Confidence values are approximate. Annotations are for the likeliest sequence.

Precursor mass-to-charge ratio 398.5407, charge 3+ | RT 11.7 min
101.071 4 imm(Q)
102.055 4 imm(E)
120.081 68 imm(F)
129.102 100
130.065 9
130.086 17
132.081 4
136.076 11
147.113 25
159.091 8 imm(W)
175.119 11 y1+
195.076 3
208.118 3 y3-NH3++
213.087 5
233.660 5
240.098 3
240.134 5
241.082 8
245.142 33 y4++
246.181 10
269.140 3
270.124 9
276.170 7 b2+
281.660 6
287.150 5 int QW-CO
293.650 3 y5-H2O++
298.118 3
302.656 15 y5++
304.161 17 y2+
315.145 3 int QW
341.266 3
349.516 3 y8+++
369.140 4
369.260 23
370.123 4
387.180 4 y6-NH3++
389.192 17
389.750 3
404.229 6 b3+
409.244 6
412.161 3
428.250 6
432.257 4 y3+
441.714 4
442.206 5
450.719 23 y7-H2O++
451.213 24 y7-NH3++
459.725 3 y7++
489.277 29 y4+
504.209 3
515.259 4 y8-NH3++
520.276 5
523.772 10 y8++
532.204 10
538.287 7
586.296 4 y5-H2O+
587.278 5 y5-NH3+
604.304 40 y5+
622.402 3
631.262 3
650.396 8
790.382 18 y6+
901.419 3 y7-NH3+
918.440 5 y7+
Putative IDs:
1) FKQWN(deam)GKER, probability 99%
Modified residues: deamidation on N5
Molecular formula: C54H80N16O15
Precursor error: +1.1 ppm
Explained intensity: 52%
Bond coverage: 8 of 8
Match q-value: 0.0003
Precursor neutral mass: 1192.600 Da
Residues the ladder does not order: none

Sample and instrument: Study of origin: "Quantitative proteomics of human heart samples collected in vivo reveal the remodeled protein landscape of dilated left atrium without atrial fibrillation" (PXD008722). The sample was sourced from Homo sapiens. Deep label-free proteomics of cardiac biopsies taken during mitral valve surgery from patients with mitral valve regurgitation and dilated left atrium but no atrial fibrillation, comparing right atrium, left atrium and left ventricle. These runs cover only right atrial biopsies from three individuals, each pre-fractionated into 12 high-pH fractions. Protease: trypsin. The instrument was Q Exactive, and the fragmentation method was HCD.